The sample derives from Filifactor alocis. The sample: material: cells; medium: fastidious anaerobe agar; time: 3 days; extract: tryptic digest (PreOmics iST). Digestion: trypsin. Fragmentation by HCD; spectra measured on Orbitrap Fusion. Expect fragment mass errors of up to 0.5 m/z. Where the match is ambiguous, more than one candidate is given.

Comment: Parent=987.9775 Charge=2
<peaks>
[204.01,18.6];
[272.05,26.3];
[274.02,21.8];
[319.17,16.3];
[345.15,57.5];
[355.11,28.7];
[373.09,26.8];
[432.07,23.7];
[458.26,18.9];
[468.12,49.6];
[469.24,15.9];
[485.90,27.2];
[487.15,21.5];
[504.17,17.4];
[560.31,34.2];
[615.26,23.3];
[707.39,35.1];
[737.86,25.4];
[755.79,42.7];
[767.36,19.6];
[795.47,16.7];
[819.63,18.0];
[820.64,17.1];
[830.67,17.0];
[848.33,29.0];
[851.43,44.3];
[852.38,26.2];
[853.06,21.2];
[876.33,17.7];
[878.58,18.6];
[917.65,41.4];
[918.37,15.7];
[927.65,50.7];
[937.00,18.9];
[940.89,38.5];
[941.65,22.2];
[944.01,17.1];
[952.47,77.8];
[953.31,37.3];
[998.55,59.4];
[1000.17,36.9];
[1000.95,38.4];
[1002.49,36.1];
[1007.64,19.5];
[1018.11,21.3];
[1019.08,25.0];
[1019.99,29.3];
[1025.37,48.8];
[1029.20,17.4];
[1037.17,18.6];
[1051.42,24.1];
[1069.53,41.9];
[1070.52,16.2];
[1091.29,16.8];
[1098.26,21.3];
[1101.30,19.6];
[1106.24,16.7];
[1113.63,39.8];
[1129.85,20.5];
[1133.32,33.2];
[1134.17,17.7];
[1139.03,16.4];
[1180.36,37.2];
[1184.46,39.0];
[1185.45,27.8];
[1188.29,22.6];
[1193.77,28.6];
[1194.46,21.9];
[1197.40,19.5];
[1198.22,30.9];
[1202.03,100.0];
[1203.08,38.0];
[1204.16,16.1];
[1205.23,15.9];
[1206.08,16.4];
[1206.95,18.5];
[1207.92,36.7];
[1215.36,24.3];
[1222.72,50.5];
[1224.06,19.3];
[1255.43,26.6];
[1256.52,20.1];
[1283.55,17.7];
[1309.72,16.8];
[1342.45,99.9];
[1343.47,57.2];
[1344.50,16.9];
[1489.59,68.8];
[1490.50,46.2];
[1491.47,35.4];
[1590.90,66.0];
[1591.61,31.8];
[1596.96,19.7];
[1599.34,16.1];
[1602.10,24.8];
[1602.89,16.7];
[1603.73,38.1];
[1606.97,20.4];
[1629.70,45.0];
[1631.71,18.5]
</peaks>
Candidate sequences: {"TDGVLFSADAFGSFGALDGK": "99%"}
Calculated monoisotopic mass: 1973.9371 Da
Bond coverage: 14 of 19
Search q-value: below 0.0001
From protein: Metallo-beta-lactamase domain protein (HMPREF0389_01463, D6GTM5)
Protein positions: 158-177
Residues the ladder does not order: T1-G3, G12-S13, G15-A16, G19-K20
Labelled peaks:
204.01 → y2
274.02 → b3
319.17 → y3
355.11 → b4-H2O
373.09 → b4
432.07 → y4
458.26 → a5
468.12 → b5-H2O
469.24 → b5-H2O isotope
560.31 → y6
615.26 → b6-H2O
707.39 → y7
851.43 → y9
852.38 → y9 isotope
998.55 → y10
1051.42 → y11-H2O
1069.53 → y11
1070.52 → y11 isotope
1184.46 → y12
1185.45 → y12 isotope
1255.43 → y13
1256.52 → y13 isotope
1342.45 → y14
1343.47 → y14 isotope
1489.59 → y15
1490.50 → y15 isotope